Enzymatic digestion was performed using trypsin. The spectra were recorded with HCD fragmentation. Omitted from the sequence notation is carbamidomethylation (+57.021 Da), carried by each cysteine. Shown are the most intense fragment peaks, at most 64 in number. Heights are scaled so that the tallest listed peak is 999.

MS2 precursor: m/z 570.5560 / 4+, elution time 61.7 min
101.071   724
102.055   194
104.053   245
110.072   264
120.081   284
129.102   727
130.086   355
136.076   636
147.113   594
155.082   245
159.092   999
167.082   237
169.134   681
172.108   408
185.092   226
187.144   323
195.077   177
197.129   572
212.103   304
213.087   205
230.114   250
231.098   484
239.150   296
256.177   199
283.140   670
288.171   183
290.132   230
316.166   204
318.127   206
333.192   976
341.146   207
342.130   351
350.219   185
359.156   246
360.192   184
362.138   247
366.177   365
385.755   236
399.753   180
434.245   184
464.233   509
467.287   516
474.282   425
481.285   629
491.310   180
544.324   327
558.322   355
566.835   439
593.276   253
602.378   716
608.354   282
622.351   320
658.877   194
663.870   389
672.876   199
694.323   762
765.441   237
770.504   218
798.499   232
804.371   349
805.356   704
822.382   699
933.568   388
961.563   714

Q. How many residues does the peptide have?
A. Residues: 19.

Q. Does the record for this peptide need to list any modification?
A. Modifications to report: none.

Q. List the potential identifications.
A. VRFAKPVYPGQTLQTEMWK, secure

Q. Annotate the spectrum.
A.
- 159.092: imm. W
- 333.192: y2
- 694.323: y5
- 129.102: y1-H2O
- 101.071: imm. Q
- 602.378: b5
- 961.563: b8
- 805.356: y6-NH3
- 822.382: y6
- 169.134: internal-PV-CO
- 283.140: internal-PGQ
- 136.076: imm. Y
- 481.285: b8^2
- 147.113: y1
- 197.129: internal-PV
- 464.233: y3
- 231.098: internal-TE
- 474.282: b4
- 663.870: b12-H2O^2
- 933.568: a8
- 130.086: y1-NH3
- 558.322: b10^2
- 804.371: y6-H2O
- 622.351: b11^2
- 212.103: internal-QT-H2O
- 239.150: b2-NH3
- 120.081: b2-NH3^2
- 593.276: y4
- 230.114: internal-QT
- 362.138: internal-TEM
- 359.156: internal-QTE
- 155.082: internal-PG
- 104.053: imm. M
- 798.499: b7
- 290.132: internal-MW-CO
- 770.504: a7
- 341.146: internal-QTE-H2O
- 318.127: internal-MW
- 213.087: internal-TE-H2O
- 316.166: y2-NH3
- 256.177: b2
- 672.876: b12^2
- 102.055: imm. E
- 350.219: b6^2
- 360.192: internal-PVY
- 399.753: b7^2

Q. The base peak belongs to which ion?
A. The ion imm. W gives the peak at m/z 159.092; it corresponds to the immonium ion of tryptophan.

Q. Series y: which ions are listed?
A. y1, y2, y3, y4, y5 and y6.

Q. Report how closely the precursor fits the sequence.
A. +0.7 ppm, based on a calculated m/z of 570.5556.